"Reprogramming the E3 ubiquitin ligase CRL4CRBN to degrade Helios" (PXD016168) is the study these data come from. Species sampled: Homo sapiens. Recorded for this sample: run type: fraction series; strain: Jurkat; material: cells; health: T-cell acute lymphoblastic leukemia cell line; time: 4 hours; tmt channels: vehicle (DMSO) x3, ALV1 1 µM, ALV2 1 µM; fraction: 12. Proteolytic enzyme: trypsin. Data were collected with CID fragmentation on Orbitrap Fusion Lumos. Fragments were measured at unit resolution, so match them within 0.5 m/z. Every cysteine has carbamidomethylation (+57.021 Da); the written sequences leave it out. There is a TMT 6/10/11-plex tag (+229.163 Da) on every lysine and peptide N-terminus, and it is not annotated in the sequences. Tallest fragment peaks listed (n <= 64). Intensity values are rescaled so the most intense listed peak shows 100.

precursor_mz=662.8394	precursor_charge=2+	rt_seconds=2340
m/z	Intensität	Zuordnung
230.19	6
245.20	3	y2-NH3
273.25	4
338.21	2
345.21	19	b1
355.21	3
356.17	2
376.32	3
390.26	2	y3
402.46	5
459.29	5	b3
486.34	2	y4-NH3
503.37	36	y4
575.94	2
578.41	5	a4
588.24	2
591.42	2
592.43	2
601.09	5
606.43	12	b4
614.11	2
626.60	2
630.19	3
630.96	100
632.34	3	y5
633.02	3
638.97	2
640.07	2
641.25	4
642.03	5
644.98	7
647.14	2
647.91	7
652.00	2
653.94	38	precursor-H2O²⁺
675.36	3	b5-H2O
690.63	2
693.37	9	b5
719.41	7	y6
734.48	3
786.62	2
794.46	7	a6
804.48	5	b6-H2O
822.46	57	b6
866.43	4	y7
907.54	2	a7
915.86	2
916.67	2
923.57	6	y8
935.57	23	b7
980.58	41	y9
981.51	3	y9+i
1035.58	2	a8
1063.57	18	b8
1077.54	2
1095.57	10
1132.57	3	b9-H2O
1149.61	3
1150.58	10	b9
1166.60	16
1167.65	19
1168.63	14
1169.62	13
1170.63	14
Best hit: DGGFSELQSR 99%
Mods: only the fixed ones | Theoretical neutral mass: 1323.6622 Da | Protein's organism: Homo sapiens | Neutral mass: 1323.664 Da | Residues whose order the peaks leave open: none